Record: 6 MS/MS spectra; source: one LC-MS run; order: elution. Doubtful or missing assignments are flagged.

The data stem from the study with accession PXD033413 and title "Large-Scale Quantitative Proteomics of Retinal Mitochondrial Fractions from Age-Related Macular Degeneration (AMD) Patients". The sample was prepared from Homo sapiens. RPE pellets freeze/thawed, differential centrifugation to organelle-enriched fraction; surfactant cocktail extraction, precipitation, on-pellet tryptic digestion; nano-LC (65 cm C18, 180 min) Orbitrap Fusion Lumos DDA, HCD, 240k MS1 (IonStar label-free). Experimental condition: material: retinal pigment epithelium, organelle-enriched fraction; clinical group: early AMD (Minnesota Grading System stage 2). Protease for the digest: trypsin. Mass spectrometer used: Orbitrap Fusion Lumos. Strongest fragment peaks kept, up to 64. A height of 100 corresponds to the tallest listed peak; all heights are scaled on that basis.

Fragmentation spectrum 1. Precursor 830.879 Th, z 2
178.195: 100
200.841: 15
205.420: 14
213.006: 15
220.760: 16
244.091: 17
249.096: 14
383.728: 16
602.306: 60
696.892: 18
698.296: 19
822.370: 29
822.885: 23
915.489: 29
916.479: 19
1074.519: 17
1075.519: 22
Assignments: y5 at 602.306; y8 at 915.489; y9 at 1075.519; b2 at 244.091; precursor-NH3^2 at 822.370
Candidate: QDVNEC(cam)GQKPGLC(cam)R
Probability: 0.90
Order not shown by the fragments: Q1-D2, V3-E5, G7-K9, P10-R14

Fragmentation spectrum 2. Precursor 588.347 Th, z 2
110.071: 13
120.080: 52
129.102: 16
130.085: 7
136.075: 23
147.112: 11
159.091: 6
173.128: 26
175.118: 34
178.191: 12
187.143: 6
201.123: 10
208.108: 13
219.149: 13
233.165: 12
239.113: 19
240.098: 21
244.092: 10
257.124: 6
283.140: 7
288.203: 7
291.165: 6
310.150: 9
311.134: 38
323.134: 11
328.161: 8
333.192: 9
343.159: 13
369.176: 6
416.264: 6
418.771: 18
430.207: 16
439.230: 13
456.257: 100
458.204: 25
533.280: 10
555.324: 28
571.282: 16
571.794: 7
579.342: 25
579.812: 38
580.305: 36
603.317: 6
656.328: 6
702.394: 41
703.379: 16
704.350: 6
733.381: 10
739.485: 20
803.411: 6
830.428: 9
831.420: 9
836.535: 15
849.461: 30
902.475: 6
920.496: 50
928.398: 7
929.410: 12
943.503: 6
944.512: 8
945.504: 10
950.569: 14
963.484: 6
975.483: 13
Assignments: y1 at 175.118; y3 at 416.264; y6 at 739.485; y7 at 836.535; y7^2 at 418.771; y8 at 950.569; b2-H2O at 208.108; b3-NH3 at 323.134; precursor-H2O^2 at 579.342
Candidate: QPNPPLILQR
Probability: 0.90
Order not shown by the fragments: Q1-P2, P5-I7, L8-Q9
Further peaks fit a co-eluting peptide: QQAFFVPPSR/2 at m/z 588.81, with b2 at 257.124; b3 at 328.161; y4 at 456.257; y5 at 555.324; y6 at 702.394; y7 at 849.461; y8 at 920.496

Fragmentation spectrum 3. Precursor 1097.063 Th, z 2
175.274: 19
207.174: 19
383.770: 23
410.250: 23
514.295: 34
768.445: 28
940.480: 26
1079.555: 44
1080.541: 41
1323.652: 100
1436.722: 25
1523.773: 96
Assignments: y4 at 514.295; y12 at 1323.652; y13 at 1436.722; y14 at 1523.773
Candidate: NISNQLSIGTDISAQHPELR
Probability: 0.60
Competing matches: something unlisted, 0.40

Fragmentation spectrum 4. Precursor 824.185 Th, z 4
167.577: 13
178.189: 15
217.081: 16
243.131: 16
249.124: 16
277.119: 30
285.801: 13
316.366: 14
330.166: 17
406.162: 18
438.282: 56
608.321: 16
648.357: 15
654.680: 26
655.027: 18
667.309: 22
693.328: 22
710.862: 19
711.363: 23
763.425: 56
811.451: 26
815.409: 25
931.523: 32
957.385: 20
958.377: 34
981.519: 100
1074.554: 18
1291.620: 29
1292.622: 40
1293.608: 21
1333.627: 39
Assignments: y14^2 at 811.451; y17^2 at 981.519; y17^3 at 654.680; y19^2 at 1074.554; b4 at 438.282; b7 at 763.425; b9 at 931.523; y12-NH3^2 at 710.862; b12-H2O^2 at 608.321; y12-NH3^2 iso1 at 711.363
Candidate: RAPLPPMPASQSVPQDLAHIQERPASC(cam)IVK
Probability: 0.60
Competing matches: something unlisted, 0.40

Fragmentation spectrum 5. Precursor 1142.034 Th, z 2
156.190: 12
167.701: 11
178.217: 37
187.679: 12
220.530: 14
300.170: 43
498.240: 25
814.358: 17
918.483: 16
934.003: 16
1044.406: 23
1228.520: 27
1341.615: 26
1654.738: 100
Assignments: y8 at 814.358; y10 at 1044.406; y12 at 1228.520; y13 at 1341.615; y16 at 1654.738; b2 at 300.170; b4-H2O at 498.240
Candidate: LWSEIPSEIAIDDYDSSGASK
Probability: 0.90
Order not shown by the fragments: L1-W2, S3-I5, P6-E8, A10-I11, Y14-K21

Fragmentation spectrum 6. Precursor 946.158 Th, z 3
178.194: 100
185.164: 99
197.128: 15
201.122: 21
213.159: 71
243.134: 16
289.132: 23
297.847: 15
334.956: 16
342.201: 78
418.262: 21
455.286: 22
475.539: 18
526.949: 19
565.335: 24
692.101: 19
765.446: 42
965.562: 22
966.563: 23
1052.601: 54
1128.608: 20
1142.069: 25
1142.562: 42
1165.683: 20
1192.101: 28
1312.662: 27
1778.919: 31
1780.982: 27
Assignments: y4 at 418.262; y5 at 565.335; y7 at 765.446; y9 at 965.562; y10 at 1052.601; y11 at 1165.683; y17 at 1778.919; y21^2 at 1142.069; y24^2 at 1312.662; b2 at 213.159; b3 at 342.201; b4 at 455.286; y4-NH3^2 at 201.122; a2 at 185.164; internal IE at 243.134; internal C(cam)K at 289.132; y9 iso1 at 966.563; y21^2 iso1 at 1142.562
Candidate: VIEIVTDC(cam)KPNGETDISSISIFTGIK
Probability: 0.90
Order not shown by the fragments: V1-I2, T6-K9, P10-D15, S18-I19, S20-I21, T23-K26